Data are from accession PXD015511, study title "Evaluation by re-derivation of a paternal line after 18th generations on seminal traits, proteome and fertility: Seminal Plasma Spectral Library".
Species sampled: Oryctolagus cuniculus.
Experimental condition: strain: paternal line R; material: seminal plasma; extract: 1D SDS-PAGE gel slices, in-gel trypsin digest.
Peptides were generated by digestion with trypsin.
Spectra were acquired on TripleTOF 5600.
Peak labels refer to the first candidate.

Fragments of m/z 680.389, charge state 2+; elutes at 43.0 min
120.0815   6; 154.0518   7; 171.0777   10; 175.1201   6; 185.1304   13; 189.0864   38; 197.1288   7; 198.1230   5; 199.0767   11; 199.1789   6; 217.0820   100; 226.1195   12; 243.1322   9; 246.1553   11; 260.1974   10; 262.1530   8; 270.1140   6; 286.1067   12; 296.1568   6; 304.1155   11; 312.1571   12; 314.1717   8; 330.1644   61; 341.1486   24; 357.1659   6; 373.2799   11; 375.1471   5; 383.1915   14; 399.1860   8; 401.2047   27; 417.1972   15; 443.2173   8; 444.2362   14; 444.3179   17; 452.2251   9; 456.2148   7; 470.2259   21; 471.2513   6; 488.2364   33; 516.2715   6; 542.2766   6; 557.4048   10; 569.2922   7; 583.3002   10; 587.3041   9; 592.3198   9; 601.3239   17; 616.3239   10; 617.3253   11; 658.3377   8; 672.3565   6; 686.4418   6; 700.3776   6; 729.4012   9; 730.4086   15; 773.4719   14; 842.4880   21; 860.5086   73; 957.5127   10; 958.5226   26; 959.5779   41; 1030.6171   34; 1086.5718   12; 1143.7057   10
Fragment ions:
mz,ion
185.1304,internal-LA
189.0864,a2
217.0820,b2
243.1322,internal-EL
260.1974,y2
304.1155,internal-SSE
312.1571,b3-H2O
314.1717,internal-ELA
330.1644,b3
373.2799,y3
383.1915,b4-H2O
401.2047,b4
417.1972,internal-SSEL
444.3179,y4
557.4048,y5
569.2922,b6-H2O
587.3041,b6
686.4418,y6
773.4719,y7
842.4880,y8-H2O
860.5086,y8
959.5779,y9
1030.6171,y10
1143.7057,y11
Proposed sequence: SELAVSSELALLK 99%
Modifications: none | Chemical formula: C60H106N14O21 | Protein match: Galectin-3-binding protein (LGALS3BP, G1TFU9) | Species: Oryctolagus cuniculus | Order not fixed by the main ion series: S1-E2, L12-K13